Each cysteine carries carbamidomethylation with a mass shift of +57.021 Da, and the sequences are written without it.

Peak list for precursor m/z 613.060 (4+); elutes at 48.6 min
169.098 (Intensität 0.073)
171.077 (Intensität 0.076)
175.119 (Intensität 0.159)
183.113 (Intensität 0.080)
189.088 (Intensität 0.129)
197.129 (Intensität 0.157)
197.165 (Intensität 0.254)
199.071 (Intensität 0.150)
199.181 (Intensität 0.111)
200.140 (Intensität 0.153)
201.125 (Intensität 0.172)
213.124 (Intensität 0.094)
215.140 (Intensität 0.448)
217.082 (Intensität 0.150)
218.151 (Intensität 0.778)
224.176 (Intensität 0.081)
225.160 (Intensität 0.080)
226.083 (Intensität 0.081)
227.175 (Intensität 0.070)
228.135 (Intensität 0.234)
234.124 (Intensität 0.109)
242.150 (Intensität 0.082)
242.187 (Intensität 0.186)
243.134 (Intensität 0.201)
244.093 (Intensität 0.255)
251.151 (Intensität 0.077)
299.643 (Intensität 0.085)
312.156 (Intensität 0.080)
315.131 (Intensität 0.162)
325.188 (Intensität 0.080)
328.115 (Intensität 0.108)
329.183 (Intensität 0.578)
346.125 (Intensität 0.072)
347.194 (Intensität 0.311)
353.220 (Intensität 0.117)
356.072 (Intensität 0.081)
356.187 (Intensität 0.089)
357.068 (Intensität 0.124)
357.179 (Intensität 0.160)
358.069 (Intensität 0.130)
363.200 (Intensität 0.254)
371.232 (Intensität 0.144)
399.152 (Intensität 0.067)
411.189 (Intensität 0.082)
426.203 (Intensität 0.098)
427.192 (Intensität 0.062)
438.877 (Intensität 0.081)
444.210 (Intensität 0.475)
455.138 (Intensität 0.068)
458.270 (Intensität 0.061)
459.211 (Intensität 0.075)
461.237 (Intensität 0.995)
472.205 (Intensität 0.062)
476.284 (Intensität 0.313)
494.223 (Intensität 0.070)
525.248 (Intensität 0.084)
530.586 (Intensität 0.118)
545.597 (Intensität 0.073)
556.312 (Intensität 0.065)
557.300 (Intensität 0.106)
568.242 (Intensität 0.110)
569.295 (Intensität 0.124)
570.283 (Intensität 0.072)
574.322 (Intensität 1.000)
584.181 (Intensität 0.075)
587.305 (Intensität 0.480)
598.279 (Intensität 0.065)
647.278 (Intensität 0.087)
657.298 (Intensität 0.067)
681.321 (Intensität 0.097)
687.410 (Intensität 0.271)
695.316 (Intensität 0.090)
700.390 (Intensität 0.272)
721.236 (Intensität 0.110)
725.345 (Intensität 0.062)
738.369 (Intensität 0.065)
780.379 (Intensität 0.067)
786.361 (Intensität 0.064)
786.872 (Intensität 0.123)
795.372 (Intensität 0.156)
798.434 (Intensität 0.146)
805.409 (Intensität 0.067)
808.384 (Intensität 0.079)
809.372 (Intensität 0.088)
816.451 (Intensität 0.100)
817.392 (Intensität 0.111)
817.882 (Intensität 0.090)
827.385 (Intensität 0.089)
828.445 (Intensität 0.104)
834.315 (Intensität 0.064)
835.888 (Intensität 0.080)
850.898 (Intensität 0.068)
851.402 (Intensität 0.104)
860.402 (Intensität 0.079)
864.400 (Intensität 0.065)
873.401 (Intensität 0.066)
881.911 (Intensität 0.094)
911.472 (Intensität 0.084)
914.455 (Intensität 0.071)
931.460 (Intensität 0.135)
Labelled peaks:
218.151	y2 +AK
347.194	y3 +E
461.237	y4 +N
574.322	y5 +L
687.410	y6 +L
816.451	y7 +E
242.187	b2 +KL
371.232	b3 +E
587.305	b5 +SE
700.390	b6 +L
828.445	b7 +Q
817.392	b14++
881.911	b15++ +E
200.140	y2-H2O
201.125	y2-NH3
329.183	y3-H2O
444.210	y4-NH3
556.312	y5-H2O
557.300	y5-NH3
798.434	y7-H2O
695.316	y12-H2O++
224.176	b2-H2O
225.160	b2-NH3
353.220	b3-H2O
569.295	b5-H2O
570.283	b5-NH3
808.384	b14-H2O++
873.401	b15-NH3++
189.088	int ES-CO
197.129	int TL-H2O
199.071	int ES-H2O
199.181	int LL-CO
215.140	int TL
217.082	int ES
226.083	int NE-H2O
227.175	int LL
228.135	int LN
242.150	int LQ
243.134	int LE
244.093	int NE
251.151	int LH
315.131	int NEA
328.115	int ESE-H2O
346.125	int ESE
357.179	int LNE
455.138	int SDLD[+23.9581]
459.211	int LESE
Leading candidate: KLESELQTLHSDLDELLNEAK with an aluminium ion in place of three protons (+23.958 Da); the site is not settled (prob. 0.90)

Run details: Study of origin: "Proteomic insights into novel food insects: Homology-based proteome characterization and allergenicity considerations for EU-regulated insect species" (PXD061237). Sample conditions: material: dried whole insect powder. The proteins had been digested by trypsin. The data come from Q Exactive HF.